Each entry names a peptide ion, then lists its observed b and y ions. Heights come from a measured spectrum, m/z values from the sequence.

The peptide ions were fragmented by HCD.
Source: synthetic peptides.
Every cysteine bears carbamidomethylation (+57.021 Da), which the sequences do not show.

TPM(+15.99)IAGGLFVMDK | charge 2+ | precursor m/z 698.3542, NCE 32
147.113 , 290 y1
199.108 , 80 b2
262.140 , 214 y2
346.143 , 195 b3
393.180 , 346 y3
459.227 , 196 b4
492.249 , 245 y4
639.317 , 124 y5
647.830 , 484 y12^2
809.423 , 135 y7
866.444 , 659 y8
904.460 , 59 b9
937.481 , 999 y9
1050.565 , 410 y10
1197.601 , 70 y11

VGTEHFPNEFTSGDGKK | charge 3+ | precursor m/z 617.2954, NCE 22
147.113 , 99 y1
157.097 , 80 b2
258.145 , 50 b3
296.158 , 38 y6^2
332.229 , 108 y3
346.682 , 179 y7^2
387.187 , 49 b4
420.217 , 299 y8^2
441.709 , 106 b8^2
447.256 , 22 y4
484.738 , 60 y9^2
504.278 , 240 y5
506.230 , 549 b9^2
541.759 , 16 y10^2
579.764 , 341 b10^2
590.286 , 256 y11^2
591.310 , 645 y6
630.288 , 294 b11^2
663.820 , 159 y12^2
671.315 , 162 b6
673.804 , 34 b12^2
692.357 , 999 y7
732.349 , 190 y13^2
759.828 , 53 b14^2
796.871 , 98 y14^2
839.426 , 330 y8
847.394 , 157 y15^2
852.387 , 57 b16^2
875.905 , 385 y16^2
882.410 , 66 b8
968.468 , 50 y9
1011.453 , 320 b9
1158.521 , 85 b10
1179.564 , 28 y11
1326.632 , 13 y12

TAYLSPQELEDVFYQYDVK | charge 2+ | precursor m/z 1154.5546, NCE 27
147.113 , 61 y1
246.181 , 116 y2
336.155 , 63 b3
361.208 , 83 y3
524.271 , 189 y4
536.271 , 365 b5
633.324 , 32 b6
652.330 , 153 y5
815.393 , 255 y6
886.923 , 966 y14^2
890.425 , 81 b8
962.462 , 306 y7
1061.530 , 108 y8
1132.552 , 54 b10
1176.557 , 143 y9
1305.600 , 214 y10
1346.647 , 25 b12
1418.684 , 209 y11
1547.726 , 116 y12
1675.785 , 36 y13
1772.838 , 999 y14

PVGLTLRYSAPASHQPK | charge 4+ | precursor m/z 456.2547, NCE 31
147.113 , 344 y1
197.128 , 415 b2
244.166 , 358 y2
254.150 , 170 b3
255.145 , 182 y4^2
298.661 , 114 y5^2
367.234 , 84 b4
372.224 , 114 y3
382.706 , 999 y7^2
418.225 , 116 y8^2
450.769 , 52 b8^2
452.246 , 88 y12^3
494.285 , 245 b9^2
509.283 , 164 y4
523.623 , 114 y14^3
526.951 , 82 b15^3
529.803 , 313 b10^2
542.630 , 307 y15^3
575.653 , 189 y16^3
596.315 , 535 y5
621.323 , 90 y11^2
667.352 , 280 y6
677.865 , 139 y12^2
728.389 , 617 y13^2
764.405 , 506 y7
784.931 , 111 y14^2
813.442 , 414 y15^2
1058.599 , 70 b10

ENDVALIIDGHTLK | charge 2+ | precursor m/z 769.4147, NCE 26
147.113 , 83 y1
244.093 , 68 b2
260.197 , 17 y2
359.120 , 456 b3
361.245 , 57 y3
458.188 , 269 b4
498.303 , 51 y4
529.225 , 252 b5
540.824 , 62 y10^2
555.325 , 237 y5
642.309 , 217 b6
647.872 , 53 y12^2
670.352 , 302 y6
704.893 , 23 y13^2
755.393 , 119 b7
783.436 , 862 y7
896.520 , 930 y8
1009.604 , 710 y9
1080.641 , 999 y10
1179.710 , 143 y11
1278.632 , 22 b12
1294.737 , 97 y12

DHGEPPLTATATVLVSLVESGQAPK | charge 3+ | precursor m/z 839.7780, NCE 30
147.113 , 163 y1
244.166 , 987 y2
253.093 , 138 b2
315.203 , 410 y3
439.157 , 476 b4
500.283 , 140 y5
510.243 , 186 b10^2
596.286 , 670 b12^2
645.820 , 416 b13^2
702.362 , 219 b14^2
716.357 , 624 y7
815.426 , 930 y8
918.432 , 155 b9
928.510 , 368 y9
1015.542 , 999 y10
1090.516 , 145 b11
1114.610 , 553 y11
1227.694 , 369 y12
1290.632 , 175 b13

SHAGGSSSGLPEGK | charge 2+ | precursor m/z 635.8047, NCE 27
204.134 , 165 y2
225.098 , 999 b2
296.135 , 309 b3
410.178 , 135 b5
430.230 , 675 y4
592.289 , 203 y13^2
600.335 , 95 y6
841.380 , 432 b10
861.431 , 93 y9
918.453 , 115 y10
975.474 , 443 y11
1046.511 , 890 y12

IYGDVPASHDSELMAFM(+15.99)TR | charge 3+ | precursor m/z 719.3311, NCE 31
175.119 , 217 y1
276.167 , 61 y2
277.155 , 223 b2
334.176 , 50 b3
423.202 , 58 y3
449.203 , 65 b4
570.270 , 92 y4
641.308 , 212 y5
677.300 , 99 y11^2
720.816 , 150 y12^2
756.334 , 56 y13^2
772.348 , 147 y6
804.861 , 999 y14^2
854.395 , 354 y15^2
885.432 , 125 y7
940.419 , 439 y17^2
940.913 , 328 b17^2
1021.951 , 203 y18^2
1101.507 , 142 y9
1216.534 , 159 y10
1353.593 , 55 y11
1440.625 , 59 y12
1608.714 , 79 y14

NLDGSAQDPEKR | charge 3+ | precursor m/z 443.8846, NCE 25
175.119 , 88 y1
228.134 , 108 b2
265.158 , 55 y4^2
303.214 , 66 y2
322.672 , 7 y5^2
343.161 , 15 b3
386.701 , 18 y6^2
422.220 , 79 y7^2
465.736 , 84 y8^2
494.246 , 255 y9^2
529.309 , 172 y4
551.760 , 999 y10^2
608.302 , 86 y11^2
644.336 , 58 y5
772.395 , 52 y6
843.432 , 16 y7
930.464 , 6 y8